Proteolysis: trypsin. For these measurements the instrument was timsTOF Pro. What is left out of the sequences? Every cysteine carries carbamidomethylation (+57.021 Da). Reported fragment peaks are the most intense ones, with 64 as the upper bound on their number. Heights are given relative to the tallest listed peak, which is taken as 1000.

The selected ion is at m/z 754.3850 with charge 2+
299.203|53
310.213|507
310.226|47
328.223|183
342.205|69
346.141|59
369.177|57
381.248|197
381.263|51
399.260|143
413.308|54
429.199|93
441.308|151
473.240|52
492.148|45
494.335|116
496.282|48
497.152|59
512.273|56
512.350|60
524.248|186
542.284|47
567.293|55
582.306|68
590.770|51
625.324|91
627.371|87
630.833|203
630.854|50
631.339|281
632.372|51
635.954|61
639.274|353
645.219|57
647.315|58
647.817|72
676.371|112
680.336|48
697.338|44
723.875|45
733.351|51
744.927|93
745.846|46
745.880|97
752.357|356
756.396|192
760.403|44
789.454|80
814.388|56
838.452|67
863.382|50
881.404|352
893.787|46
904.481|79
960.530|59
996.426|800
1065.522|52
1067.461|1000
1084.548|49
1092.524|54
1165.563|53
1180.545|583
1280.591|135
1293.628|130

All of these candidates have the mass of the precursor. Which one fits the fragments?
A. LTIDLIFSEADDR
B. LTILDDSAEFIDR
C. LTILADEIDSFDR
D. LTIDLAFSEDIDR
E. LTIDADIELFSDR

Chosen: C (LTILADEIDSFDR). b and y ions that find a matching peak: 6 for A, 7 for B, 14 for C, 8 for D and 7 for E.

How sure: 0.99
Assigned peaks: b3-H2O 310.213; b3 328.223; int(TILA) 399.260; int(LADE) 429.199; b4 441.308; b5-H2O 494.335; b5 512.350; y4 524.248; y10^2 590.770; b6 627.371; y5 639.274; y11^2 647.315; y11^2 M+1 647.817; p-NH3^2 745.880; y6 752.357; y7-H2O 863.382; y7 881.404; y8 996.426; y9 1067.461; y10 1180.545; y11 1293.628